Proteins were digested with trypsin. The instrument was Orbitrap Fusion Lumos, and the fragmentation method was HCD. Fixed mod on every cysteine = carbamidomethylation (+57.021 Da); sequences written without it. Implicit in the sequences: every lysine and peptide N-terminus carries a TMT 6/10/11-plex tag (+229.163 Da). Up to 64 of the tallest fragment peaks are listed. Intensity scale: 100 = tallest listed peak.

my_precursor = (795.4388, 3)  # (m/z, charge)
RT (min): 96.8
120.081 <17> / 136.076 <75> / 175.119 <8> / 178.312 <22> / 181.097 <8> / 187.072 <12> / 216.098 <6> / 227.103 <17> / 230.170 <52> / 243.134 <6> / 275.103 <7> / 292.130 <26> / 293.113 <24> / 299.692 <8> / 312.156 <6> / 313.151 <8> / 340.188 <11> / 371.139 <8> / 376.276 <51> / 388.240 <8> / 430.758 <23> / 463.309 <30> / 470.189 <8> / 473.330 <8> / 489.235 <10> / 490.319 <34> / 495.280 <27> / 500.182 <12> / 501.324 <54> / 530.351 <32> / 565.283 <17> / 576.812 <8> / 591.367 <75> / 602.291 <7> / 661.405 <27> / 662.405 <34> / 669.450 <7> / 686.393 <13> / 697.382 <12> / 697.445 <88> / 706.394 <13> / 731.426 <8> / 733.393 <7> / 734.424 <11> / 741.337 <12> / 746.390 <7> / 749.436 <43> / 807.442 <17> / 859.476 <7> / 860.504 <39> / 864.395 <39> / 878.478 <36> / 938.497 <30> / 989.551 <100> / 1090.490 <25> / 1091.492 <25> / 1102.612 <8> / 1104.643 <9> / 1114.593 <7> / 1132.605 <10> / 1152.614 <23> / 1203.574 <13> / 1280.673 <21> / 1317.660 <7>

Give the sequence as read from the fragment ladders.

For the precursor at m/z 795.4388 in charge state 3+, the neutral mass is 2383.295 Da.

The y ladder begins at 19.018 (water plus a proton) and is read from the C-terminus:
y1 376.276: +357.258 = K(+229.16)
y2 490.319: +114.043 = N
y3 591.367: +101.048 = T
y4 662.405: +71.038 = A
y5 749.436: +87.031 = S
y6 878.478: +129.042 = E
y8 1104.643: +226.165 = possibly L/I + L/I
Gap from the last y ion to MH+: 1279.66 = residues not identified by this step

b series from the N-terminal end, starting value H+ (1.007):
b2 388.240: +387.233 = a gap that may be A + S, or G + T, after taking off the terminal +229.16 (this step gives no order)
b3 501.324: +113.084 = L/I
b5 697.445: +196.121 = a gap that may be P + V (this step gives no order)
b6 860.504: +163.059 = Y
b7 989.551: +129.047 = E
b8 1152.614: +163.063 = Y
b9 1280.673: +128.059 = Q

So far the sequence reads (387.233 Da)L(196.121 Da)YEYQ(226.165 Da)ESATNK, with masses in place of the unread parts. Each L may be isoleucine.

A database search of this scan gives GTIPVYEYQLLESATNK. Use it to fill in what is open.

387.233 Da is [TMT6plex]-GT, whose residues add up to 387.232.
196.121 Da is PV, whose residues add up to 196.121.
226.165 Da is LL, whose residues add up to 226.168.
Peptide mass: 2383.304 Da (calculated).

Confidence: probable, 90%
Marked peaks: Imm-Y (136.076), TN internal (216.098), intact tag (230.170), LE internal (243.134), YE-H2O internal (275.103), YQ internal (292.130), YE internal (293.113), y1 (376.276), b2 (388.240), a3 (473.330), PVYE internal (489.235), y2 (490.319), b3 (501.324), y3 (591.367), y4 (662.405), a5 (669.450), b5 (697.445), y5-H2O (731.426), y5 (749.436), b6 (860.504), y6 (878.478), b7 (989.551), y8 (1104.643), b8 (1152.614), b9 (1280.673)